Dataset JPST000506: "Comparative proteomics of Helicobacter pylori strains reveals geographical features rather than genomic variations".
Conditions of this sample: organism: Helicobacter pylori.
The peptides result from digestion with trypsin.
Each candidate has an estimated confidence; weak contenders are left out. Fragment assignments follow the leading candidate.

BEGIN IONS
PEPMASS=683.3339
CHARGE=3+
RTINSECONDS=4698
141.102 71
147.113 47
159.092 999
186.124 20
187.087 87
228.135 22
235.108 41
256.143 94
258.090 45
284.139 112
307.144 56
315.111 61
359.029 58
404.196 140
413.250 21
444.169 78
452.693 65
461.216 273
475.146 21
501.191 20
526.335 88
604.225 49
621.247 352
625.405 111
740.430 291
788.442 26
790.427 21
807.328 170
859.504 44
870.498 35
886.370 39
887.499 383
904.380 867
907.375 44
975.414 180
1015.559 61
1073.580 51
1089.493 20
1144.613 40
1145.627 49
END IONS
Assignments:
147.113	y1
307.144	y2
404.196	y3
461.216	y4
621.247	y5
807.328	y6
904.380	y7
452.693	y7^2
975.414	y8
186.124	b1
413.250	b4
526.335	b5
625.405	b6
740.430	b7
887.499	b8
1073.580	b9
1144.613	b10
604.225	y5-NH3
859.504	a8
228.135	internal GVA
256.143	internal PW-CO
258.090	internal PC[+57.0215]
284.139	internal PW
315.111	internal C[+57.0215]GP
444.169	internal PWC[+57.0215]
475.146	internal C[+57.0215]GPC[+57.0215]
501.191	internal PWC[+57.0215]G
159.092	Imm-W
1145.627	b10+i
Possible identities: {"[+57.0215]-KGVALVDFWAPWC[+57.0215]GPC[+57.0215]K": 0.60, "K[+57.0215]GVALVDFWAPWC[+57.0215]GPC[+57.0215]K": 0.10, "something unlisted": 0.30}
Neutral mass: 2046.980 Da